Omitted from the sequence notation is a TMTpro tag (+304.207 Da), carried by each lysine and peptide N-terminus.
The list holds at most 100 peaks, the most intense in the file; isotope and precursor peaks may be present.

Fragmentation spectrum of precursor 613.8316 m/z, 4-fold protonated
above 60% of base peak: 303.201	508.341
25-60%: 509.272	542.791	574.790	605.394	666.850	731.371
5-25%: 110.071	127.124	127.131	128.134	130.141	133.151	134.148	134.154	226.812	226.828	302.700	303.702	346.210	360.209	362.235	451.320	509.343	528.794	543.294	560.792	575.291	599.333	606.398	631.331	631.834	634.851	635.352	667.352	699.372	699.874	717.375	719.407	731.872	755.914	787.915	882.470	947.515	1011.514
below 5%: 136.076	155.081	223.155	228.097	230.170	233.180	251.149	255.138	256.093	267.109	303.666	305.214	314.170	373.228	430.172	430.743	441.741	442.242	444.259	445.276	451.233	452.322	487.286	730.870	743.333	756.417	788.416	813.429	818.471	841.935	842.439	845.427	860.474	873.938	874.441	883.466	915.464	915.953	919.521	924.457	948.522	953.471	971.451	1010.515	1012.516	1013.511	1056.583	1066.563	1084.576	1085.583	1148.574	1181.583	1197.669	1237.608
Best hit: GM[Oxidation]PLYEHIAELN[Deamidated]GTPGK (confidence 98%)
PTMs: oxidation on M2 and deamidation on N12
Calculated monoisotopic mass: 2451.2965 Da
Precursor mass error: +0.3 ppm
Explained intensity: 76%
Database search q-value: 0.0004
Assignments:
mz,ion
451.320,y1
508.341,y2
605.394,y3
303.201,y3^2
362.235,b1
509.272,b2
719.407,b4
882.470,b5
1011.514,b6
1148.574,b7
574.790,b7^2
631.331,b8^2
666.850,b9^2
731.371,b10^2
787.915,b11^2
845.427,b12^2
873.938,b13^2
924.457,b14^2
373.228,y5-H2O^2
860.474,y6-H2O
430.743,y6-H2O^2
487.286,y7-H2O^2
445.276,b2-CH4SO
818.471,b5-CH4SO
947.515,b6-CH4SO
1084.576,b7-CH4SO
915.464,b14-H2O^2
915.953,b14-NH3^2
155.081,int(PG)
223.155,int(HI-CO)
251.149,int(HI)
267.109,int(EH)
314.170,int(IAE)
430.172,int(YEH)
110.071,immonium H
136.076,immonium Y
305.214,cleaved tag
127.124,reporter
127.131,reporter
128.134,reporter
130.141,reporter
133.151,reporter
134.148,reporter
134.154,reporter
303.702,y3^2+i
452.322,y1+i
509.343,y2+i
575.291,b7^2+i
606.398,y3+i
631.834,b8^2+i
667.352,b9^2+i
731.872,b10^2+i
788.416,b11^2+i
874.441,b13^2+i
883.466,b5+i
948.522,b6-CH4SO+i
1012.516,b6+i
1013.511,b6+2i
1085.583,b7-CH4SO+i

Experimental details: The peptides result from digestion with trypsin. Source instrument: Orbitrap Fusion Lumos.